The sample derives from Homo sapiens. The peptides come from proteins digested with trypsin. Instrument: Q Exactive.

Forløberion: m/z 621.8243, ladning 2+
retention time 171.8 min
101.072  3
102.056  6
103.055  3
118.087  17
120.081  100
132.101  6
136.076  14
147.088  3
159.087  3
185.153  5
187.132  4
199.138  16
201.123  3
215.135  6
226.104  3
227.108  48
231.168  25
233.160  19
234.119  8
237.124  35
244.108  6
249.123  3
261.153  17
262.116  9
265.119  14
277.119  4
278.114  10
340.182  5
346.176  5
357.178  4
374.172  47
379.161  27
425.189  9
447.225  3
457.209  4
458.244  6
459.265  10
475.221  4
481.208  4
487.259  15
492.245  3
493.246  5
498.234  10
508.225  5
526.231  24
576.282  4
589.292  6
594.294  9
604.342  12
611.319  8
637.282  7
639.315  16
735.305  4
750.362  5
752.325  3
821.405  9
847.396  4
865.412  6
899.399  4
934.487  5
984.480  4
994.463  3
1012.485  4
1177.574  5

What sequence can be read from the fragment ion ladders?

Taking the precursor at m/z 621.8243 with its charge of 2+, we get a neutral mass of 1241.634 Da.

Take water plus a proton (19.018) as the start and read the y series from the C-terminus:
y1 118.087: +99.069 = V
y2 231.168: +113.081 = L/I
y ion 604.342: +373.174 = a gap (residues unknown)
Step from the last y ion to MH+: 638.30 = a gap (residues unknown)

Series: b; read from: N-terminus; start: a proton (1.007):
b2 265.119: +264.112 = possibly T + Y (order not shown)
b3 379.161: +114.042 = N
b4 526.231: +147.070 = F
b5 639.315: +113.084 = L/I
b7 865.412: +226.097 = possibly E + P (order not shown)
b8 1012.485: +147.073 = F
Final b -> MH+ less water: 212.15 = possibly L/I + V (order not shown)

Partial sequence: [264.112]NFL[226.097]FLV. L = Leu or Ile.

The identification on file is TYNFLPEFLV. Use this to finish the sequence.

The gap of 264.112 is TY, calculated 264.111.
The gap of 226.097 is PE, calculated 226.095.
Its calculated mass is 1241.633 Da, and the precursor gives 1241.634.

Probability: 0.99
Peak assignments: 102.056 is imm(E); 118.087 is y1; 120.081 is imm(F); 136.076 is imm(Y); 231.168 is y2; 237.124 is a2; 249.123 is EF-CO internal; 265.119 is b2; 277.119 is EF internal; 278.114 is YN internal; 374.172 is PEF internal; 379.161 is b3; 487.259 is FLPE internal; 498.234 is a4; 508.225 is b4-H2O; 526.231 is b4; 604.342 is y5; 611.319 is a5; 639.315 is b5; 847.396 is b7-H2O; 865.412 is b7; 984.480 is a8; 994.463 is b8-H2O; 1012.485 is b8